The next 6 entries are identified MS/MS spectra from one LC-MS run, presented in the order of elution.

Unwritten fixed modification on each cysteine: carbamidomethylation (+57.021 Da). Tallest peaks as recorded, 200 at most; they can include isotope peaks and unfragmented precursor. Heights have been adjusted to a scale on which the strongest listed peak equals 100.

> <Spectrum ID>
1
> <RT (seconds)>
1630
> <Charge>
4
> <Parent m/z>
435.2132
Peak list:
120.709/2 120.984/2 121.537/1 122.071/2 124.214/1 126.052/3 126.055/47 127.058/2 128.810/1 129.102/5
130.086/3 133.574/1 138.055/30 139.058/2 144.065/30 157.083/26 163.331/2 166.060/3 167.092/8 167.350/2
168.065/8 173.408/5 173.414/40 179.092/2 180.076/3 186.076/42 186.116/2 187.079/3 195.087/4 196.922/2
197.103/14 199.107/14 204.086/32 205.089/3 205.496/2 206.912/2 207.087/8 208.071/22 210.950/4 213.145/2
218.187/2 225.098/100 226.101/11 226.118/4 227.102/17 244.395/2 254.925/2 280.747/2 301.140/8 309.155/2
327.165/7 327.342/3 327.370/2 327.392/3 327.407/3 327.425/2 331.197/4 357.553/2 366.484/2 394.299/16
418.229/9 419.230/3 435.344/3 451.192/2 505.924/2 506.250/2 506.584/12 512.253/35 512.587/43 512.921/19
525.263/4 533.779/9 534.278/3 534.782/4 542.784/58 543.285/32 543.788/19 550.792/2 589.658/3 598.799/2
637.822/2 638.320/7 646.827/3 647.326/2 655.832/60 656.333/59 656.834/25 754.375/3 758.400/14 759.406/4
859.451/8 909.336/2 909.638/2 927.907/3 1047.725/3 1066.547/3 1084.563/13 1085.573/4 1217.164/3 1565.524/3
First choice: SHPEPQTPKDSPSK, carrying O-linked sugar of composition HexNAc1 (+203.079 Da) at an undetermined site
Certainty: 90%
Could also be: none in contention
Fragment annotation: 129.102 = y1-H2O | 130.086 = y1-NH3 | 138.055 = ox HexNAc fragment | 139.058 = ox HexNAc fragment iso1 | 144.065 = ox HexNAc fragment | 168.065 = ox HexNAc-2H2O | 186.076 = ox HexNAc-H2O | 187.079 = ox HexNAc-H2O iso1 | 197.103 = a2 | 199.107 = int. TP | 204.086 = ox HexNAc | 205.089 = ox HexNAc iso1 | 207.087 = b2-H2O | 225.098 = b2 | 226.101 = b2 iso1 | 226.118 = int. PQ | 227.102 = int. PE | 309.155 = int. PQT-H2O | 327.165 = int. PQT | 331.197 = y3 | 418.229 = y4 | 419.230 = y4 iso1 | 451.192 = b4 | 512.253 = Y0(3+) | 512.587 = Y0(3+) iso1 | 512.921 = Y0(3+) iso2 | 525.263 = int. PKDSP | 533.779 = y10-H2O(2+) | 534.278 = y10-H2O(2+) iso1 | 534.782 = y10-H2O(2+) iso2 | 542.784 = y10(2+) | 543.285 = y10(2+) iso1 | 543.788 = y10(2+) iso2 | 646.827 = y12-H2O(2+) | 647.326 = y12-H2O(2+) iso1 | 655.832 = y12(2+) | 656.333 = y12(2+) iso1 | 656.834 = y12(2+) iso2 | 758.400 = y7 | 759.406 = y7 iso1 | 859.451 = y8 | 1066.547 = y10-H2O | 1084.563 = y10 | 1085.573 = y10 iso1

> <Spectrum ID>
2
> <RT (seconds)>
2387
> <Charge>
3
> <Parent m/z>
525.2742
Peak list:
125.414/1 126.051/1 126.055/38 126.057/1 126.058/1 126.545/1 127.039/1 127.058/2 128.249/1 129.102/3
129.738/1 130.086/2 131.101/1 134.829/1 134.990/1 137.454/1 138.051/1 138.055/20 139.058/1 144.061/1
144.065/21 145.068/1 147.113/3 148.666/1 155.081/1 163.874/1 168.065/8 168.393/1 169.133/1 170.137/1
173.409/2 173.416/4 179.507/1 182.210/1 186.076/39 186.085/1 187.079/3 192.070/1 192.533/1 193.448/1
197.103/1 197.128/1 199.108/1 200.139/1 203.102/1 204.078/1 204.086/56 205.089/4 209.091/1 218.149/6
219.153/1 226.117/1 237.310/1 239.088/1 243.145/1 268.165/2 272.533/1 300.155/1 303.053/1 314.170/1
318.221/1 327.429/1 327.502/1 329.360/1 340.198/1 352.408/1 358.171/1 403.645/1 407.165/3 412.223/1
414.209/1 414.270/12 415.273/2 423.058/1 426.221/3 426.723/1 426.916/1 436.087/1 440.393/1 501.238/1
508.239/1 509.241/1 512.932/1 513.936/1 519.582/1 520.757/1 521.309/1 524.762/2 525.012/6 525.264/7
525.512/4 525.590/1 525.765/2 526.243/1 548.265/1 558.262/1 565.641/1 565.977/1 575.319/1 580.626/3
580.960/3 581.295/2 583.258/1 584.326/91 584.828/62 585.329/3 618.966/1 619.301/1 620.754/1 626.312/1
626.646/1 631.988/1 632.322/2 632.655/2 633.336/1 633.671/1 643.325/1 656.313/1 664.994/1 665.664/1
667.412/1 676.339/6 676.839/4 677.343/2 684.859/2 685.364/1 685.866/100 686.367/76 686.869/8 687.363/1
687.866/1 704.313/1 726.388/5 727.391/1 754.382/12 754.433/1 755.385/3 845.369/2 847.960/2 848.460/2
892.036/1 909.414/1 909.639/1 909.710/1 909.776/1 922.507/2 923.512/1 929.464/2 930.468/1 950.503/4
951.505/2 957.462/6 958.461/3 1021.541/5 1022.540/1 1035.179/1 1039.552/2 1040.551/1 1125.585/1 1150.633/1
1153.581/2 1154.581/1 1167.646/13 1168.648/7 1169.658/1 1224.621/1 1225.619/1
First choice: GRAES(O-HexNAc2)PGVPVAK
Certainty: 90%
Could also be: none in contention
Explained intensity: 79% | Cleavages seen: 5 of 11 | Residues whose order the peaks leave open: G1-E4, S5-V8
Fragment annotation: 129.102 = y1-H2O | 130.086 = y1-NH3 | 138.055 = ox HexNAc fragment | 139.058 = ox HexNAc fragment iso1 | 144.065 = ox HexNAc fragment | 145.068 = ox HexNAc fragment iso1 | 147.113 = y1 | 155.081 = int. PG | 168.065 = ox HexNAc-2H2O | 169.133 = int. VP-CO | 170.137 = int. VP-CO iso1 | 186.076 = ox HexNAc-H2O | 187.079 = ox HexNAc-H2O iso1 | 197.128 = int. VP | 200.139 = y2-H2O | 204.086 = ox HexNAc | 205.089 = ox HexNAc iso1 | 218.149 = y2 | 219.153 = y2 iso1 | 268.165 = int. PVA | 414.209 = b4 | 414.270 = y4 | 415.273 = y4 iso1 | 426.221 = b9(2+) | 426.723 = b9(2+) iso1 | 521.309 = int. PGVPVA | 584.326 = Y0(2+) | 584.828 = Y0(2+) iso1 | 585.329 = Y0(2+) iso2 | 685.866 = Y1(2+) | 686.367 = Y1(2+) iso1 | 686.869 = Y1(2+) iso2 | 726.388 = a8 | 727.391 = a8 iso1 | 754.382 = b8 | 755.385 = b8 iso1 | 922.507 = a10 | 923.512 = a10 iso1 | 950.503 = b10 | 951.505 = b10 iso1 | 1021.541 = b11 | 1022.540 = b11 iso1 | 1167.646 = Y0 | 1168.648 = Y0 iso1 | 1169.658 = Y0 iso2

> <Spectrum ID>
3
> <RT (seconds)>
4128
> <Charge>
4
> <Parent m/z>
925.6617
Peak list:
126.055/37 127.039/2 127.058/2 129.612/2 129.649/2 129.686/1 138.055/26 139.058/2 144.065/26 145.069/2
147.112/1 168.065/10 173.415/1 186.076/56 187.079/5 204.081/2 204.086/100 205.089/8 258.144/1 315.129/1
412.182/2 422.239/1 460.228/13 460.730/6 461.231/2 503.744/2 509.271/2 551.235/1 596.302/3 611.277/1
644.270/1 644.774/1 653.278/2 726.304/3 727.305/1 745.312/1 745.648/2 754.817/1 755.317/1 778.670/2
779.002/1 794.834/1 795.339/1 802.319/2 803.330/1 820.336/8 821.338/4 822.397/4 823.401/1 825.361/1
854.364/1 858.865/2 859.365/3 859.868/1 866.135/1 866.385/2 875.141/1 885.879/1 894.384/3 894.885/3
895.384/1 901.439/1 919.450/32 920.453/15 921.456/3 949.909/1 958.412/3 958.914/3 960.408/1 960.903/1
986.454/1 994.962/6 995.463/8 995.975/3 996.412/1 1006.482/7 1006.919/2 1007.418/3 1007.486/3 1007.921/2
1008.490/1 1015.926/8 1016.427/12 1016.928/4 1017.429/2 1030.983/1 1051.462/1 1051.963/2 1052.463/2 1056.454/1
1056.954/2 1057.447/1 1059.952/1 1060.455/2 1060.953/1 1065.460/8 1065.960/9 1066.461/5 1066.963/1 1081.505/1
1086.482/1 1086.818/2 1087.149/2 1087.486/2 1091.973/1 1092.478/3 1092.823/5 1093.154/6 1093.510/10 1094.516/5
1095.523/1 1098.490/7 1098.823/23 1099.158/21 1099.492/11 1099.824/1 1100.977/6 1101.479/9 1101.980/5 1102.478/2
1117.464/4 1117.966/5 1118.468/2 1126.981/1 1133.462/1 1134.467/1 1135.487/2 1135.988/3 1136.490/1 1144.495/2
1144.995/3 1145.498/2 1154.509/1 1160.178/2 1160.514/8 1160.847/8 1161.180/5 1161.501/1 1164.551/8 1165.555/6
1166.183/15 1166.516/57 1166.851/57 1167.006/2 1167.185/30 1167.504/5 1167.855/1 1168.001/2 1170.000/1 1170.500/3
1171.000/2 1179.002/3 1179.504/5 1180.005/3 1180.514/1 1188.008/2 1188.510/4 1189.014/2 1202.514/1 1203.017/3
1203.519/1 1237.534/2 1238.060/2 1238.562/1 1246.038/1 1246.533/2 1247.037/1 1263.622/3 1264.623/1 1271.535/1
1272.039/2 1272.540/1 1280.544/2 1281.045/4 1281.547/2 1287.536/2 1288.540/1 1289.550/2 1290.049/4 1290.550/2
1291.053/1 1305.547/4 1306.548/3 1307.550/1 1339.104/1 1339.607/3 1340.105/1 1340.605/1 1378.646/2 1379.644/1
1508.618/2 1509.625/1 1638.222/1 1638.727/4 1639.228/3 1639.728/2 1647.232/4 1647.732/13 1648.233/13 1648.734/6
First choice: EFHHGPDPTDTAPGEQAQDVASSPPESSFQK with O-linked sugar of composition HexNAc2 (+406.159 Da); the site is not settled
Certainty: 90%
Could also be: none in contention
Fragment annotation: 138.055 = ox HexNAc fragment | 139.058 = ox HexNAc fragment iso1 | 144.065 = ox HexNAc fragment | 145.069 = ox HexNAc fragment iso1 | 168.065 = ox HexNAc-2H2O | 186.076 = ox HexNAc-H2O | 187.079 = ox HexNAc-H2O iso1 | 204.086 = ox HexNAc | 205.089 = ox HexNAc iso1 | 258.144 = int. VAS | 315.129 = int. GEQ | 412.182 = int. PGEQ | 460.228 = y8(2+) | 460.730 = y8(2+) iso1 | 461.231 = y8(2+) iso2 | 503.744 = y9(2+) | 509.271 = y4 | 596.302 = y5 | 611.277 = int. PGEQAQ | 653.278 = b12(2+) | 794.834 = b15(2+) | 795.339 = b15(2+) iso1 | 802.319 = b7-H2O | 803.330 = b7-H2O iso1 | 820.336 = b7 | 821.338 = b7 iso1 | 822.397 = y7 | 823.401 = y7 iso1 | 858.865 = b16(2+) | 859.365 = b16(2+) iso1 | 859.868 = b16(2+) iso2 | 894.384 = b17(2+) | 894.885 = b17(2+) iso1 | 895.384 = b17(2+) iso2 | 919.450 = y8 | 920.453 = y8 iso1 | 921.456 = y8 iso2 | 958.412 = b18(2+) | 958.914 = b18(2+) iso1 | 994.962 = y19(2+) | 995.463 = y19(2+) iso1 | 1006.482 = y9 | 1006.919 = b19-H2O(2+) | 1007.418 = b19-H2O(2+) iso1 | 1007.486 = y9 iso1 | 1007.921 = b19-H2O(2+) iso2 | 1008.490 = y9 iso2 | 1015.926 = b19(2+) | 1016.427 = b19(2+) iso1 | 1016.928 = b19(2+) iso2 | 1017.429 = b19(2+) iso3 | 1056.954 = b20-NH3(2+) | 1057.447 = b20-NH3(2+) iso1 | 1065.460 = b20(2+) | 1065.960 = b20(2+) iso1 | 1066.461 = b20(2+) iso2 | 1066.963 = b20(2+) iso3 | 1093.510 = y10 | 1094.516 = y10 iso1 | 1095.523 = y10 iso2 | 1098.490 = Y0(3+) | 1098.823 = Y0(3+) iso1 | 1099.158 = Y0(3+) iso2 | 1099.492 = Y0(3+) iso3 | 1100.977 = b21(2+) | 1101.479 = b21(2+) iso1 | 1101.980 = b21(2+) iso2 | 1102.478 = b21(2+) iso3 | 1133.462 = b10 | 1134.467 = b10 iso1 | 1135.487 = b22-H2O(2+) | 1135.988 = b22-NH3(2+) | 1136.490 = b22-NH3(2+) iso1 | 1144.495 = b22(2+) | 1144.995 = b22(2+) iso1 | 1145.498 = b22(2+) iso2 | 1164.551 = y11 | 1165.555 = y11 iso1 | 1166.183 = Y1(3+) | 1166.516 = Y1(3+) iso1 | 1166.851 = Y1(3+) iso2 | 1167.185 = Y1(3+) iso3 | 1179.002 = b23-H2O(2+) | 1179.504 = b23-NH3(2+) | 1180.005 = b23-NH3(2+) iso1 | 1180.514 = b23-NH3(2+) iso2 | 1188.008 = b23(2+) | 1188.510 = b23(2+) iso1 | 1189.014 = b23(2+) iso2 | 1263.622 = y12 | 1264.623 = y12 iso1 | 1287.536 = b12-H2O | 1288.540 = b12-H2O iso1 | 1289.550 = b12-H2O iso2 | 1290.550 = b12-H2O iso3 | 1305.547 = b12 | 1306.548 = b12 iso1 | 1307.550 = b12 iso2 | 1378.646 = y13 | 1379.644 = y13 iso1 | 1647.232 = Y0(2+) | 1647.732 = Y0(2+) iso1 | 1648.233 = Y0(2+) iso2 | 1648.734 = Y0(2+) iso3

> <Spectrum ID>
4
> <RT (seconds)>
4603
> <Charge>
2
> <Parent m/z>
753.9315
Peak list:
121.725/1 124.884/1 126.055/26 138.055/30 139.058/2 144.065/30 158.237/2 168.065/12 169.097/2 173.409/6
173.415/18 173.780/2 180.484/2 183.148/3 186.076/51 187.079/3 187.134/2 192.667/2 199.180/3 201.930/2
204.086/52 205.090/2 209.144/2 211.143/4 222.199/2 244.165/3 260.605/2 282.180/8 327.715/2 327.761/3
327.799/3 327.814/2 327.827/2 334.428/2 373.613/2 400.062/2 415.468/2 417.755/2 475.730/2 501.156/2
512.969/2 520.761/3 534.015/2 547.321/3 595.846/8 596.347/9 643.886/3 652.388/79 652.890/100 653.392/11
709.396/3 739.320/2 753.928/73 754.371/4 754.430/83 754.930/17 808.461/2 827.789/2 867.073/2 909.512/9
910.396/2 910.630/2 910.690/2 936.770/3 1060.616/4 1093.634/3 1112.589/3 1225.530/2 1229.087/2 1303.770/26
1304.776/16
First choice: LPALTVHVTQPK and O-linked sugar of composition HexNAc1 (+203.079 Da), position not fixed by the fragments
Certainty: 90%
Could also be: none in contention
Fragment annotation: 138.055 = ox HexNAc fragment | 139.058 = ox HexNAc fragment iso1 | 144.065 = ox HexNAc fragment | 168.065 = ox HexNAc-2H2O | 169.097 = int. PA | 183.148 = a2 | 186.076 = ox HexNAc-H2O | 187.079 = ox HexNAc-H2O iso1 | 204.086 = ox HexNAc | 205.090 = ox HexNAc iso1 | 211.143 = b2 | 244.165 = y2 | 282.180 = b3 | 547.321 = y10(2+) | 595.846 = y11(2+) | 596.347 = y11(2+) iso1 | 652.388 = Y0(2+) | 652.890 = Y0(2+) iso1 | 653.392 = Y0(2+) iso2 | 709.396 = y6 | 753.928 = p(2+) | 754.430 = p(2+) iso1 | 754.930 = p(2+) iso2 | 808.461 = y7 | 909.512 = y8 | 1060.616 = b10 | 1093.634 = y10 | 1303.770 = Y0 | 1304.776 = Y0 iso1

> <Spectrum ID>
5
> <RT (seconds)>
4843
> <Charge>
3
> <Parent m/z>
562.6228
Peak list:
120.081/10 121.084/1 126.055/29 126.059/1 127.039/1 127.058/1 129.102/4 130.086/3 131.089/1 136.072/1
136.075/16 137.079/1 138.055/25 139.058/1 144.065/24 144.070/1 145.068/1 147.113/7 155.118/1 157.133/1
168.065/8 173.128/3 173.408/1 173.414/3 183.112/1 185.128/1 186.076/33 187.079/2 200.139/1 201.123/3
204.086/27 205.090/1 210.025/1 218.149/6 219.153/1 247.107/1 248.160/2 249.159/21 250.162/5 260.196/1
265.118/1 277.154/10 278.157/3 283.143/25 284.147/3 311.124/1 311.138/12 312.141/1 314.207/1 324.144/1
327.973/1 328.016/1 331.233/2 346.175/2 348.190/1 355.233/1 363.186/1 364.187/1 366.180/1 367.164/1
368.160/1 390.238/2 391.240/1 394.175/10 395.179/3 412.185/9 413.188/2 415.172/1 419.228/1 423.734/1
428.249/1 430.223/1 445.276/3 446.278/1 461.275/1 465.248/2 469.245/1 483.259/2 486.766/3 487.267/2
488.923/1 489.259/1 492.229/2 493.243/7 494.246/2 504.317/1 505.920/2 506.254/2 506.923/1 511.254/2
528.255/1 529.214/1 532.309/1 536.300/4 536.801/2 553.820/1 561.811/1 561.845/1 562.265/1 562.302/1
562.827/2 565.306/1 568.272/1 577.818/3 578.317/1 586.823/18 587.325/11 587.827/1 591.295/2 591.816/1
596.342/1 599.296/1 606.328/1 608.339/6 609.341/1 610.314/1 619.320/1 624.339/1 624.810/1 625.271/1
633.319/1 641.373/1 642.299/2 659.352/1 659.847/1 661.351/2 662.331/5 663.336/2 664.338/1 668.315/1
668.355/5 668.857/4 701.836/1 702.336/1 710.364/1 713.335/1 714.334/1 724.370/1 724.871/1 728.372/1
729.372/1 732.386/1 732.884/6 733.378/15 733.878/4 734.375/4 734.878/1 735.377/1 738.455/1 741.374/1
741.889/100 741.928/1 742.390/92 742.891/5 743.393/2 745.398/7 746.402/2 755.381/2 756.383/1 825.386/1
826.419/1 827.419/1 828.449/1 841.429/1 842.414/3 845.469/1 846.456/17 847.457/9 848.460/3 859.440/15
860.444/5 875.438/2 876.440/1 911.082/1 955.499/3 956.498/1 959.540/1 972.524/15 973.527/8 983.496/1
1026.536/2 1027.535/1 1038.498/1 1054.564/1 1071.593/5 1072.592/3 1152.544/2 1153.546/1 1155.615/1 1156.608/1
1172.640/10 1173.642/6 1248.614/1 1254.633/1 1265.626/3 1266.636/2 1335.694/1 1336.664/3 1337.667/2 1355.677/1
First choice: FYT(O-HexNAc1)VINHYNLAK
Certainty: 90%
Could also be: none in contention
Explained intensity: 75% | Cleavages seen: 11 of 11 | Residues whose order the peaks leave open: none
Fragment annotation: 120.081 = F immonium | 121.084 = F immonium iso1 | 129.102 = y1-H2O | 130.086 = y1-NH3 | 131.089 = y1-NH3 iso1 | 136.075 = Y immonium | 137.079 = Y immonium iso1 | 138.055 = ox HexNAc fragment | 139.058 = ox HexNAc fragment iso1 | 144.065 = ox HexNAc fragment | 145.068 = ox HexNAc fragment iso1 | 147.113 = y1 | 157.133 = int. LA-CO | 168.065 = ox HexNAc-2H2O | 185.128 = int. LA | 186.076 = ox HexNAc-H2O | 187.079 = ox HexNAc-H2O iso1 | 200.139 = y2-H2O | 201.123 = y2-NH3 | 204.086 = ox HexNAc | 205.090 = ox HexNAc iso1 | 218.149 = y2 | 219.153 = y2 iso1 | 247.107 = int. YT-H2O | 265.118 = int. YT | 283.143 = a2 | 284.147 = a2 iso1 | 311.138 = b2 | 312.141 = b2 iso1 | 314.207 = int. TVI | 331.233 = y3 | 346.175 = int. YTV-H2O | 364.187 = int. YTV | 394.175 = b3-H2O | 395.179 = b3-H2O iso1 | 412.185 = b3 | 413.188 = b3 iso1 | 415.172 = int. NHY | 428.249 = int. TVIN | 430.223 = y7(2+) | 445.276 = y4 | 446.278 = y4 iso1 | 483.259 = a4 | 486.766 = y8(2+) | 487.267 = y8(2+) iso1 | 493.243 = b4-H2O | 494.246 = b4-H2O iso1 | 511.254 = b4 | 528.255 = int. INHY | 529.214 = int. NHYN | 536.300 = y9(2+) | 536.801 = y9(2+) iso1 | 577.818 = y10-H2O(2+) | 578.317 = y10-H2O(2+) iso1 | 586.823 = y10(2+) | 587.325 = y10(2+) iso1 | 587.827 = y10(2+) iso2 | 606.328 = b5-H2O | 608.339 = y5 | 609.341 = y5 iso1 | 659.847 = y11-NH3(2+) | 668.355 = y11(2+) | 668.857 = y11(2+) iso1 | 728.372 = y6-NH3 | 729.372 = y6-NH3 iso1 | 741.889 = Y0(2+) | 742.390 = Y0(2+) iso1 | 742.891 = Y0(2+) iso2 | 743.393 = Y0(2+) iso3 | 745.398 = y6 | 746.402 = y6 iso1 | 842.414 = y7-NH3 | 859.440 = y7 | 860.444 = y7 iso1 | 875.438 = b7 | 876.440 = b7 iso1 | 955.499 = y8-NH3 | 956.498 = y8-NH3 iso1 | 972.524 = y8 | 973.527 = y8 iso1 | 1071.593 = y9 | 1072.592 = y9 iso1 | 1152.544 = b9 | 1153.546 = b9 iso1 | 1155.615 = y10-NH3 | 1172.640 = y10 | 1173.642 = y10 iso1 | 1265.626 = b10 | 1266.636 = b10 iso1 | 1336.664 = b11 | 1337.667 = b11 iso1

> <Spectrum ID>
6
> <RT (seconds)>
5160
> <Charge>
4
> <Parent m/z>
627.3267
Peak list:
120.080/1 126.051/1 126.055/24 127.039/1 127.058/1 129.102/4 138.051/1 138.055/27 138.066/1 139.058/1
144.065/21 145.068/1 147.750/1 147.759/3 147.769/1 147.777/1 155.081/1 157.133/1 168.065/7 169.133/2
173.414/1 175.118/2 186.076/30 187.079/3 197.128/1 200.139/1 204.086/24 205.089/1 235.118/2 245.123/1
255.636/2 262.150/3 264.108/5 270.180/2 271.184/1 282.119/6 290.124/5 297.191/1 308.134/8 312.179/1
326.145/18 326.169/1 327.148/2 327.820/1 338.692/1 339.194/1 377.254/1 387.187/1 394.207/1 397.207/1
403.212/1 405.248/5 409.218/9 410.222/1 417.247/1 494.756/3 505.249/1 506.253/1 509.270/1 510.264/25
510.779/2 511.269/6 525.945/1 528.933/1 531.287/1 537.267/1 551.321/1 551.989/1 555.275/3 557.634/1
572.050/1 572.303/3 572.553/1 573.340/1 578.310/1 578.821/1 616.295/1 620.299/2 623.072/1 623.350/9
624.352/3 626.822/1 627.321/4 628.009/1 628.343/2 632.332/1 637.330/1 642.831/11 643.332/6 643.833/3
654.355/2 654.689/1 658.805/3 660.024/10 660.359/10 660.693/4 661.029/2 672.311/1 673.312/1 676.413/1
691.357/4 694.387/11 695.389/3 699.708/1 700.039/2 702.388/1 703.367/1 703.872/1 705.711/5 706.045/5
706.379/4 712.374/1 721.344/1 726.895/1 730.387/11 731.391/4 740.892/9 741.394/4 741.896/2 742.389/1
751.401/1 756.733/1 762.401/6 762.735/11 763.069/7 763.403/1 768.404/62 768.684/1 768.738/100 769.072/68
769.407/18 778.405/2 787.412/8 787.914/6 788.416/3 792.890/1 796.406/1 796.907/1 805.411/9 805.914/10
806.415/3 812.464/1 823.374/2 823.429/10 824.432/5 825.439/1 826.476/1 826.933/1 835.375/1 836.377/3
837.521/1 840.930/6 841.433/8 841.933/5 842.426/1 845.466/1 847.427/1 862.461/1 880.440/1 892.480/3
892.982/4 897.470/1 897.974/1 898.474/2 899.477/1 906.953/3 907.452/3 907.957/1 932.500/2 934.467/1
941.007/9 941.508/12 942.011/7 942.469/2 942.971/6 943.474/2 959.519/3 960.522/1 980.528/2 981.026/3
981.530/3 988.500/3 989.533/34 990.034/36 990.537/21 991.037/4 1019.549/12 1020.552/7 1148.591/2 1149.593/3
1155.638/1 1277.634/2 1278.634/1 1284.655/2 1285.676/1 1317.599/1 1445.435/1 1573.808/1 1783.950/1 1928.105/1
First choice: STHPPPLPAKEEPVEALTFSR plus O-linked sugar of composition HexNAc1 (+203.079 Da), site not determined
Certainty: 90%
Could also be: none in contention
Fragment annotation: 120.080 = F immonium | 138.055 = ox HexNAc fragment | 139.058 = ox HexNAc fragment iso1 | 144.065 = ox HexNAc fragment | 145.068 = ox HexNAc fragment iso1 | 168.065 = ox HexNAc-2H2O | 169.133 = int. PV-CO | 175.118 = y1 | 186.076 = ox HexNAc-H2O | 187.079 = ox HexNAc-H2O iso1 | 197.128 = int. PV | 200.139 = int. AK | 204.086 = ox HexNAc | 205.089 = ox HexNAc iso1 | 235.118 = int. HP | 255.636 = y4(2+) | 262.150 = y2 | 297.191 = int. PAK | 308.134 = b3-H2O | 312.179 = y5(2+) | 326.145 = b3 | 326.169 = int. EPV | 327.148 = b3 iso1 | 387.187 = int. KEE | 397.207 = int. PVEA | 405.248 = int. PPPL | 409.218 = y3 | 410.222 = y3 iso1 | 510.264 = y4 | 511.269 = y4 iso1 | 555.275 = int. PAKEE | 573.340 = int. PPPLPA | 578.310 = b11(2+) | 623.350 = y5 | 624.352 = y5 iso1 | 627.321 = p(4+) | 632.332 = b18(3+) | 642.831 = b12(2+) | 643.332 = b12(2+) iso1 | 643.833 = b12(2+) iso2 | 660.024 = y18(3+) | 660.359 = y18(3+) iso1 | 660.693 = y18(3+) iso2 | 661.029 = y18(3+) iso3 | 691.357 = b13(2+) | 694.387 = y6 | 695.389 = y6 iso1 | 702.388 = a7 | 703.367 = y12(2+) | 703.872 = y12(2+) iso1 | 705.711 = y19(3+) | 706.045 = y19(3+) iso1 | 706.379 = y19(3+) iso2 | 730.387 = b7 | 731.391 = b7 iso1 | 740.892 = b14(2+) | 741.394 = b14(2+) iso1 | 741.896 = b14(2+) iso2 | 768.404 = Y0(3+) | 768.738 = Y0(3+) iso1 | 769.072 = Y0(3+) iso2 | 769.407 = Y0(3+) iso3 | 778.405 = y14-H2O(2+) | 787.412 = y14(2+) | 787.914 = y14(2+) iso1 | 788.416 = y14(2+) iso2 | 805.411 = b15(2+) | 805.914 = b15(2+) iso1 | 806.415 = b15(2+) iso2 | 823.429 = y7 | 824.432 = y7 iso1 | 825.439 = y7 iso2 | 840.930 = b16(2+) | 841.433 = b16(2+) iso1 | 841.933 = b16(2+) iso2 | 892.480 = y16(2+) | 892.982 = y16(2+) iso1 | 898.474 = b9 | 899.477 = b9 iso1 | 932.500 = y17-NH3(2+) | 941.007 = y17(2+) | 941.508 = y17(2+) iso1 | 942.011 = y17(2+) iso2 | 980.528 = y18-H2O(2+) | 981.026 = y18-NH3(2+) | 981.530 = y18-NH3(2+) iso1 | 989.533 = y18(2+) | 990.034 = y18(2+) iso1 | 990.537 = y18(2+) iso2 | 991.037 = y18(2+) iso3 | 1019.549 = y9 | 1020.552 = y9 iso1 | 1148.591 = y10 | 1149.593 = y10 iso1 | 1277.634 = y11 | 1278.634 = y11 iso1 | 1284.655 = b12 | 1573.808 = y14

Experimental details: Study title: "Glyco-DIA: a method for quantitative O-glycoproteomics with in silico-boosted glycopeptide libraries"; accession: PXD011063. Sample species: Homo sapiens. The sample: material: cells; extract: tryptic digest, VVA lectin enrichment (Tn glycopeptides). enzyme=trypsin. MS2 spectra: HCD, acquired on Orbitrap Fusion.